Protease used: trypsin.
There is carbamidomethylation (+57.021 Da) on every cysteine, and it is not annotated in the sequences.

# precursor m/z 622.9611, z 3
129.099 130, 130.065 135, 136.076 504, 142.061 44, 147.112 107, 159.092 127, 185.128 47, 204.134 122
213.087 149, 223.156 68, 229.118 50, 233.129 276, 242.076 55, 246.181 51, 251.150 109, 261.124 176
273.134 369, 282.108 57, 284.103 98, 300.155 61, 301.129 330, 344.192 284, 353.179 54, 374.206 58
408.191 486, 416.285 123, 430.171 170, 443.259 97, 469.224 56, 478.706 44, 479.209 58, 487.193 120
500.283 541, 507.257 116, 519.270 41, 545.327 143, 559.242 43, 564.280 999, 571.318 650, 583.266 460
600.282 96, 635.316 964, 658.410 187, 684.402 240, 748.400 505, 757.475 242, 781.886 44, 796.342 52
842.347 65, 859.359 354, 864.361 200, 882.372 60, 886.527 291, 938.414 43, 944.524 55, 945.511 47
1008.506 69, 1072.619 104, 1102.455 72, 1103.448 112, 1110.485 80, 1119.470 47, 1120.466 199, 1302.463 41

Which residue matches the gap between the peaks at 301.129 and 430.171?
Here the gap is 129.042, a match for glutamate (E) with its residue mass of 129.043.

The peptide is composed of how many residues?
Residue count: 18.

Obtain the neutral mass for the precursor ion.
The value is 1865.861 Da, the product of (m/z − 1.00728) and 3.

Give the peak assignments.
m/z 136.076: immonium Y
m/z 147.112: y1
m/z 159.092: immonium W
m/z 185.128: internal LA
m/z 204.134: y2
m/z 213.087: internal DP
m/z 233.129: internal PY-CO
m/z 261.124: internal PY
m/z 273.134: a2
m/z 284.103: b2-NH3
m/z 300.155: internal EGL
m/z 301.129: b2
m/z 344.192: y4-CH4SO
m/z 374.206: internal PYL
m/z 408.191: y4
m/z 430.171: b3
m/z 443.259: y5-CH4SO
m/z 487.193: b4
m/z 500.283: y6-CH4SO
m/z 507.257: y5
m/z 564.280: y6
m/z 571.318: y7-CH4SO
m/z 600.282: b5
m/z 635.316: y7
m/z 684.402: y8-CH4SO
m/z 748.400: y8
m/z 859.359: b8
m/z 944.524: y10-CH4SO
m/z 1102.455: b10-NH3
m/z 1119.470: b10

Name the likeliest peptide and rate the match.
  NWEGLGSDPYLAGVGM[Oxidation]GK (confidence 0.99)
Likely co-fragmented peptide: HIAM[Oxidation]NPDSVEVLEGLVK (3+, m/z 622.99): y2 246.181, b2 251.150, y4 416.285, b4 469.224, y5 545.327, b5 583.266, y6 658.410, y7 757.475, b8 882.372, y8 886.527, y10 1072.619, b10 1110.485